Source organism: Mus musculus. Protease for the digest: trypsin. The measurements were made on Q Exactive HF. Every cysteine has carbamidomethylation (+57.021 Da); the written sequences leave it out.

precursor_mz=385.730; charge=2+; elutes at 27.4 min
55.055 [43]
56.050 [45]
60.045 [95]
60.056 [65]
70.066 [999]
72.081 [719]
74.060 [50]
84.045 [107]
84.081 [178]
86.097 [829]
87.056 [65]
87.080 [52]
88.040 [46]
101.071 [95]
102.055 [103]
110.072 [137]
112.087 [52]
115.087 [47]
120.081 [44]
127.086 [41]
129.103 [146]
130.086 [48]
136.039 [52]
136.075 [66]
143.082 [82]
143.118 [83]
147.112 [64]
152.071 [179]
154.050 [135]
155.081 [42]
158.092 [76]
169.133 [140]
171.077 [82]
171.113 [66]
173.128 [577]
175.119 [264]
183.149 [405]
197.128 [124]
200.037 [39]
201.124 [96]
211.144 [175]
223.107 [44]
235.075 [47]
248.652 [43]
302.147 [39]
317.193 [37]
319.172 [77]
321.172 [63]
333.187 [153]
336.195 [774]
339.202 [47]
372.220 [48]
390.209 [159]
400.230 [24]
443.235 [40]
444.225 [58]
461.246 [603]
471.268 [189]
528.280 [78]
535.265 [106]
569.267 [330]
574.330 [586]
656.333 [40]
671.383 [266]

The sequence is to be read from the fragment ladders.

Precursor: m/z 385.730; charge: 2+; neutral mass: 769.445 Da.

y series (read from the C-terminus; start 19.018, water plus a proton):
y1 175.119: +156.101 = R
y3 333.187: +158.068 = possibly A + S, or G + T
y4 461.246: +128.059 = Q
y5 574.330: +113.084 = L/I
y6 671.383: +97.053 = P
From the last y ion up to MH+: 99.07 = V

Together the steps give VPLQ<gap 158.068>R, with each open stretch written as its mass. Mass does not tell L from I, so L stands for either.

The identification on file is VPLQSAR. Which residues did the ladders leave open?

158.068 Da is SA, whose residues add up to 158.069.
Whole peptide: calculated 769.445 Da, measured 769.445.

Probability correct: 98%
Fragment assignments:
60.045: Imm-S
70.066: Imm-P
72.081: Imm-V
84.045: Imm-Q-NH3
86.097: Imm-L/I
101.071: Imm-Q
112.087: Imm-R-NH3
158.092: y1-NH3+
169.133: a2+
175.119: y1+
183.149: internal-PL-CO
197.128: b2+
211.144: internal-PL
333.187: y3+
336.195: y6++
339.202: internal-PLQ
443.235: y4-H2O+
444.225: y4-NH3+
461.246: y4+
574.330: y5+
671.383: y6+